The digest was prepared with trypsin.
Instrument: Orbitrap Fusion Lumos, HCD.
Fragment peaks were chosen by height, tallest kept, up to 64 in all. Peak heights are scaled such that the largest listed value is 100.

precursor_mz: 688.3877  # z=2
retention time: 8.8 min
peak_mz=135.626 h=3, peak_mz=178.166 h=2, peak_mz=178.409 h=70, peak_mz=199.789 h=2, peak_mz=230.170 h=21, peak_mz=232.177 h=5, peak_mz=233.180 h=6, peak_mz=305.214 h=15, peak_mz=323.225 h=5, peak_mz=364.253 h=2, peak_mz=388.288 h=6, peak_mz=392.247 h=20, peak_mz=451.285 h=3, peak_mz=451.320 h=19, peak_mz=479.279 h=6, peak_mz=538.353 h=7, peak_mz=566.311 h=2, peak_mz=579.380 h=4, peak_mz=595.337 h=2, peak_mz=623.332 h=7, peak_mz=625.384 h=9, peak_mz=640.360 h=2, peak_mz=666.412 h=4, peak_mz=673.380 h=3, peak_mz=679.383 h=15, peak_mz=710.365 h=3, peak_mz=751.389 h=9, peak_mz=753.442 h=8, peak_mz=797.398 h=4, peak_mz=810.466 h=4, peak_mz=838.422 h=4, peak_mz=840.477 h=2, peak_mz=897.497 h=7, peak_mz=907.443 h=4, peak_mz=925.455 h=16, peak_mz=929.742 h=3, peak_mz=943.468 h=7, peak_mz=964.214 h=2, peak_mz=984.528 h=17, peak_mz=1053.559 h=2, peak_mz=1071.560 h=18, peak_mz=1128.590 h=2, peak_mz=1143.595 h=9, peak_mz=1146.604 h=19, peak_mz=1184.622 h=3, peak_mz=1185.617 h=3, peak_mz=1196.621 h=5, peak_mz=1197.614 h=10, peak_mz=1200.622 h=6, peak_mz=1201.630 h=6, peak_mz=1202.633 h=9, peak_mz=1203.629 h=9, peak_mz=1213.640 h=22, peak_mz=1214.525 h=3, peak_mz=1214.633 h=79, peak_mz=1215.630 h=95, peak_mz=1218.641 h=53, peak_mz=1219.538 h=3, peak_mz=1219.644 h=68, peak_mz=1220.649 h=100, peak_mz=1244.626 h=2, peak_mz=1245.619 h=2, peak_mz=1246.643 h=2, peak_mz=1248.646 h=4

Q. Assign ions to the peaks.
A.
- y1, 451.320
- y2, 538.353
- y3, 625.384
- y4, 753.442
- y5, 810.466
- y6, 897.497
- y7, 984.528
- b1, 392.247
- b2, 479.279
- b3, 566.311
- b4, 623.332
- b5, 751.389
- b6, 838.422
- b7, 925.455
- b7-H2O, 907.443
- a1, 364.253
- a2, 451.285
- a4, 595.337
- parent-H2O^2, 679.383
- intact tag, 305.214

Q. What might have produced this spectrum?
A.
* (tmtpro)-SSSGQSSK(tmtpro): 0.99

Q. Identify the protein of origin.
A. PDZ domain-containing RING finger protein 4 (PDZRN4, Q6ZMN7), residues 781 to 788 (shared; other genes: 1).

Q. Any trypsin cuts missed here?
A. It has none.